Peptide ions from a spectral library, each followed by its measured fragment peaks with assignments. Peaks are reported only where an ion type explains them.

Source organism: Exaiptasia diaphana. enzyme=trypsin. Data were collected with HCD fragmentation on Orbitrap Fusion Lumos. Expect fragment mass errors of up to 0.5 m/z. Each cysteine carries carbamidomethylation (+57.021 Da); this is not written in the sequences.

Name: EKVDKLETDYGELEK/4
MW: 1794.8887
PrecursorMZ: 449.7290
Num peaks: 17
129.16 65 y1-18
136.11 100 Y immonium
147.19 32 y1
240.23 24 b2-18
258.23 19 b2
276.18 17 y2
339.29 9 b3-18
357.26 10 b3
371.27 8 y3-18
389.34 26 y3
390.26 9 y3 M+1
472.41 13 b4 or b8(2+)
500.33 12 y4-18
518.46 23 y4
530.02 19 b9(2+)
575.41 26 y5
576.38 9 y5 M+1
Probability: 95%